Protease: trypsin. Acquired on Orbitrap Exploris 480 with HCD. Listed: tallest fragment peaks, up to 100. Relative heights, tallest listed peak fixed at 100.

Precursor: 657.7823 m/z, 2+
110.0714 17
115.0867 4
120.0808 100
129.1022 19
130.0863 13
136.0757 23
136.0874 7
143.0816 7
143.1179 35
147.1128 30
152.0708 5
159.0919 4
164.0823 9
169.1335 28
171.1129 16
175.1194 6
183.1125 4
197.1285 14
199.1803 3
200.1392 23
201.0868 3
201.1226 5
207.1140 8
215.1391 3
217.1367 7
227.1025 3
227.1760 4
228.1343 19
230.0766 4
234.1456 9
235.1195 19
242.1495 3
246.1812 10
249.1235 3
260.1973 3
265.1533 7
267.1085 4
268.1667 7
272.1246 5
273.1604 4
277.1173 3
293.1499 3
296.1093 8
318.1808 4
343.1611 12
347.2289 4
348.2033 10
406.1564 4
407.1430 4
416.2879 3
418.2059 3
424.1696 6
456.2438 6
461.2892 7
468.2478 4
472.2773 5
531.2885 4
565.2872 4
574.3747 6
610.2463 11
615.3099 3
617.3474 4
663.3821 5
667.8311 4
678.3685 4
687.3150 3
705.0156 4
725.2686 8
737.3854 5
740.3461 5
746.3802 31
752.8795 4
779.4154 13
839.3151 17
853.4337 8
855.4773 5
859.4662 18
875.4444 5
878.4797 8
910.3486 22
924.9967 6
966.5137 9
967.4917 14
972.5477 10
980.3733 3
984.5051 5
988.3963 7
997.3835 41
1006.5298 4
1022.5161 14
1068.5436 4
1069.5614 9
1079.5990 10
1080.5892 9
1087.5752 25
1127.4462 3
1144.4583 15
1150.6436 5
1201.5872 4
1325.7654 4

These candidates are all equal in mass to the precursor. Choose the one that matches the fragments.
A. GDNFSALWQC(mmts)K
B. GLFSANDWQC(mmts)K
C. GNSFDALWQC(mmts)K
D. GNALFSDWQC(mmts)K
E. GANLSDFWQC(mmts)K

Option B.

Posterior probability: 99%
Peak identities:
120.0808	Imm-F
129.1022	y(1)-H2O
130.0863	y(1)-NH3
143.1179	a(2)
147.1128	y(1)
159.0919	Imm-W
171.1129	b(2)
296.1093	y(2)
318.1808	b(3)
406.1564	y(3)-H2O
407.1430	y(3)-NH3
424.1696	y(3)
610.2463	y(4)
687.3150	b(7)-H2O
725.2686	y(5)
839.3151	y(6)
910.3486	y(7)
997.3835	y(8)
1144.4583	y(9)